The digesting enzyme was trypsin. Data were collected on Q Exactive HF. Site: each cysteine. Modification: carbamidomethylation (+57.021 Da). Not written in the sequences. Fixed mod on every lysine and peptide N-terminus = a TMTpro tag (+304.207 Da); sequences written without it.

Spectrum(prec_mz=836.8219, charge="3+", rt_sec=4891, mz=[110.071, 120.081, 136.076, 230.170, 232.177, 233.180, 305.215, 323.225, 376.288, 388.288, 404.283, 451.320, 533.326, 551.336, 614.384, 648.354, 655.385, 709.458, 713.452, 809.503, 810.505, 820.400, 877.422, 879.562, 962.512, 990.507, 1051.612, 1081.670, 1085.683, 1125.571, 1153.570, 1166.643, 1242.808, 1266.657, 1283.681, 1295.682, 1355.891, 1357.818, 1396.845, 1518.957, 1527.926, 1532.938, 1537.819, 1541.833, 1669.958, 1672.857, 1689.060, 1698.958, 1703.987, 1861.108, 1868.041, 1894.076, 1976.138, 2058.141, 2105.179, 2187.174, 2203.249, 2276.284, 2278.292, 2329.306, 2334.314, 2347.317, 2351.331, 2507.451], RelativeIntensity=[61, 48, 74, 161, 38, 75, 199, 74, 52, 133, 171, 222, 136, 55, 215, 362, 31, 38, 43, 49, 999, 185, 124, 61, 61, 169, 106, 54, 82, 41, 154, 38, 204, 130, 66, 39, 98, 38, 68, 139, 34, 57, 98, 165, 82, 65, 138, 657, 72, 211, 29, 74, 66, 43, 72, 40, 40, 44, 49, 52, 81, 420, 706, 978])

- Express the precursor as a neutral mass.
  First m/z − 1.00728, then × 3: 2507.444 Da.

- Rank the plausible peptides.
  VEN[Deamidated]GDGIYLKPVYK (99%)

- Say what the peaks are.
  y1 at 451.320, y2 at 614.384, y3 at 713.452, y4 at 810.505, y5 at 1242.808, y6 at 1355.891, y7 at 1518.957, y9 at 1689.060, y11 at 1861.108, y12 at 1976.138, y13 at 2105.179, b1 at 404.283, b2 at 533.326, b3 at 648.354, b5 at 820.400, b6 at 877.422, b7 at 990.507, b8 at 1153.570, b9 at 1266.657, b10 at 1698.958, b13 at 2058.141, a1 at 376.288, a7 at 962.512, a8 at 1125.571, internal-YLK at 709.458, Imm-Y at 136.076, tag ion at 305.215

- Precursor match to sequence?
  theoretical_mz=836.8225; error=-0.7 ppm.